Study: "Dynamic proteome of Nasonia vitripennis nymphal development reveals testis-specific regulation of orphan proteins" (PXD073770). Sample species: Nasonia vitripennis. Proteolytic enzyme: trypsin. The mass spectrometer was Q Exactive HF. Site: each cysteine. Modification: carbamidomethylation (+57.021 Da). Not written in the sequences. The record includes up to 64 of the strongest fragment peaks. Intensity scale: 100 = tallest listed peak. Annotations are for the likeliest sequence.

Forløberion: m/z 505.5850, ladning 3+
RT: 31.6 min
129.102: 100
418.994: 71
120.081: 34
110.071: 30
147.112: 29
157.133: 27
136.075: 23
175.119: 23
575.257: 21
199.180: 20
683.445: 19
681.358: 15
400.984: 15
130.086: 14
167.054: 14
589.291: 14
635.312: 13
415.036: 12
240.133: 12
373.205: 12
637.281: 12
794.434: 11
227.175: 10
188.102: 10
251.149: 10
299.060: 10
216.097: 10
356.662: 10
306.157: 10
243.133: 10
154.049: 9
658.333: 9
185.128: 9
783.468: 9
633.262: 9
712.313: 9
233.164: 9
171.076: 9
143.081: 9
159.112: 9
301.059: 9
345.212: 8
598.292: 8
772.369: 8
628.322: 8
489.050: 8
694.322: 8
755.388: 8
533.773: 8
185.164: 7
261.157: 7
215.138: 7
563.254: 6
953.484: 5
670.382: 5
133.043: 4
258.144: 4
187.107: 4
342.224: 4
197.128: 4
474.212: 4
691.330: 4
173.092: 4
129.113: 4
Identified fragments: 110.071: H immonium | 120.081: F immonium | 129.102: y1-H2O | 130.086: y1-NH3 | 133.043: C(cam) immonium | 147.112: y1 | 356.662: y6^2 | 575.257: y5 | 637.281: y11^2 | 712.313: y6
Interpretation: KLFADDLHGPNCK, highly likely
Calculated mass: 1513.7347 Da | Neutral mass: 1513.733 Da | Residues whose order the peaks leave open: K1-L2, F3-L7, G9-C12